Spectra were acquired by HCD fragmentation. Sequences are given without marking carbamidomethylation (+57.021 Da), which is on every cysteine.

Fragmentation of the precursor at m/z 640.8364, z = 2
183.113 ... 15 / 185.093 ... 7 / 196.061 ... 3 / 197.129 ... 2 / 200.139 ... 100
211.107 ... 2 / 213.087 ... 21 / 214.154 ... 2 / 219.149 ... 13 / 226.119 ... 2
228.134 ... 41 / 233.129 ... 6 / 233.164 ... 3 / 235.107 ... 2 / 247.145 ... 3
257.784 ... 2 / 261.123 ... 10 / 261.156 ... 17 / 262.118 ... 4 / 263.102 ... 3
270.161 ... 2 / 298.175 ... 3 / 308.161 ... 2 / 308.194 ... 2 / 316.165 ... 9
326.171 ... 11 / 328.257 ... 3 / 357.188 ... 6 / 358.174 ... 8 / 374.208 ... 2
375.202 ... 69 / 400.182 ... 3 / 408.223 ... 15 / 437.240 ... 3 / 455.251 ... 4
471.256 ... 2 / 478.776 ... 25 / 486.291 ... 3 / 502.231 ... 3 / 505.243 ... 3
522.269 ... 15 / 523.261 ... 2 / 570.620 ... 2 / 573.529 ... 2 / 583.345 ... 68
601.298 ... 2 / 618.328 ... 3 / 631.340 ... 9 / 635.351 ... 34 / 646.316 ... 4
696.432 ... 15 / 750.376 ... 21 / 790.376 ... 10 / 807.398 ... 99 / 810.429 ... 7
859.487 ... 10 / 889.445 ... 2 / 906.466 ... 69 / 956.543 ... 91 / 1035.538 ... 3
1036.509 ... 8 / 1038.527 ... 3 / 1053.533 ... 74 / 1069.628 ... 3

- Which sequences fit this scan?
  NLFVGN(deam)LNFNK
Estimated probability: 99%

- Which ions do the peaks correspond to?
  200.139 [a2] | 211.107 [b2-17] | 219.149 [int FV-28] | 228.134 [b2] | 247.145 [int FV] | 261.156 [y2] | 262.118 [int NF] | 357.188 [b3-18] | 358.174 [b3-17] | 375.202 [b3] | 400.182 [int GN(deam)LN] | 408.223 [y3] | 505.243 [y4-17] | 522.269 [y4] | 618.328 [y5-17] | 635.351 [y5] | 646.316 [b6] | 750.376 [y6] | 790.376 [y7-17] | 807.398 [y7] | 889.445 [y8-17] | 906.466 [y8] | 1036.509 [y9-17] | 1053.533 [y9]

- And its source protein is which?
  Nucleolin (NCL, P19338), residues 308 to 318.